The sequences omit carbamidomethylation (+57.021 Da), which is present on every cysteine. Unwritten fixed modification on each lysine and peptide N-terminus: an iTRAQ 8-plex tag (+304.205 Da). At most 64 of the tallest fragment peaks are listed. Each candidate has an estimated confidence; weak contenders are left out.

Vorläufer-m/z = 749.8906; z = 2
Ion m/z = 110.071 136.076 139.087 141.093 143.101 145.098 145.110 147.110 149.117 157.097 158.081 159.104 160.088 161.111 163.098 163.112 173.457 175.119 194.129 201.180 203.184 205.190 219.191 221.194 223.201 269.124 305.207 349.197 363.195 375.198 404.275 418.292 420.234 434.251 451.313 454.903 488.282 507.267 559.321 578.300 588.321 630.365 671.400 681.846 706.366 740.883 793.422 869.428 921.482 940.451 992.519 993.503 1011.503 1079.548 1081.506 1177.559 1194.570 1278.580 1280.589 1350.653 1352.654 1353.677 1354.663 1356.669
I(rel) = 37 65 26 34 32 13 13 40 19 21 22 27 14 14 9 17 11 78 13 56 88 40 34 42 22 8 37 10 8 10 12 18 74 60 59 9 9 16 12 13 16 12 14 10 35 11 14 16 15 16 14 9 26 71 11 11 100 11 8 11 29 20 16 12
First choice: DSAQYAAIAER (99%)
Modifications: only the fixed ones
Formula: C57[13C]7H103N18[15N]O22
Monoisotopic mass: 1497.7730 Da
Bonds covered: 9 of 10
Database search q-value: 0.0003
Stretches of unproven order: A9-E10
Annotation:
175.119 y(1)+
420.234 b(1)+
1079.548 y(10)+
136.076 Imm-Y
706.366 b(4)+
1011.503 b(7)+
940.451 b(6)+
507.267 b(2)+
869.428 b(5)+
921.482 y(8)+
992.519 y(9)+
793.422 y(7)+
578.300 b(3)+
630.365 y(6)+
559.321 y(5)+
740.883 prec-H2O++
375.198 y(3)+
488.282 y(4)+
993.503 b(7)-H2O+

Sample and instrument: The sample was prepared from Sus scrofa domesticus. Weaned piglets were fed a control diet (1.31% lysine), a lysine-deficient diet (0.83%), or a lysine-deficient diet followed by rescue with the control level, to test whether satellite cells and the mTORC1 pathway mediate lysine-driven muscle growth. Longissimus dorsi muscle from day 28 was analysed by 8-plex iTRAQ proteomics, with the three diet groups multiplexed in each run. Conditions of this sample: run type: fraction series; strain: Duroc x Landrace x Large White crossbred; material: longissimus dorsi skeletal muscle; multiplexed diets: control (1.31% lysine), lysine deficiency (0.83% lysine), lysine rescue, pooled reference; fraction: 8. Proteins were proteolysed with trypsin. Instrument = Orbitrap Fusion; fragmentation = HCD.